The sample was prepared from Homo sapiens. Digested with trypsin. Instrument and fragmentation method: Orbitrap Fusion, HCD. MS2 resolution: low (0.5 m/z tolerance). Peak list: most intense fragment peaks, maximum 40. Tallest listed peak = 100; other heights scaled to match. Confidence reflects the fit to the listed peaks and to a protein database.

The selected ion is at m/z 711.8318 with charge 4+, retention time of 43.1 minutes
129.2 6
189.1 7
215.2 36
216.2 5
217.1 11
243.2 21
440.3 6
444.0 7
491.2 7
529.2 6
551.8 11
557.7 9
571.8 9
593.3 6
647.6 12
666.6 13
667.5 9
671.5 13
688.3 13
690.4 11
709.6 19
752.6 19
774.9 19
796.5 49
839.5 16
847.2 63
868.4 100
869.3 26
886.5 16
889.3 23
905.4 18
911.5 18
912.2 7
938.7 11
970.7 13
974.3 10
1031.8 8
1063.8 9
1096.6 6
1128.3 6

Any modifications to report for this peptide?
Yes. The peptide carries the following: oxidation on M22.

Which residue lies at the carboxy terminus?
R, that is, arginine.

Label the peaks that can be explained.
mz,ion
889.3,y14++
593.3,y14+++
970.7,y15++ +Y
647.6,y15+++
1063.8,y17++ +DA
709.6,y17+++
1128.3,y18++ +E
752.6,y18+++
796.5,y19+++ +M
839.5,y20+++ +E
868.4,y21+++ +S
911.5,y22+++ +E
243.2,b2+ +LE
905.4,b8+
557.7,b14+++
215.2,a2+

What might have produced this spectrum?
- LESEMEDAYHEHQANLLRQDLM(ox)R - 98%

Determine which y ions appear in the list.
y14, y15, y17, y18, y19, y20, y21 and y22.

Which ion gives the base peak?
Ion: y21+++. m/z: 868.4. Corresponds to the last 21 residues (SEMEDAYHEHQANLLRQDLMR), charge 3+.

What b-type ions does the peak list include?
b2, b8 and b14.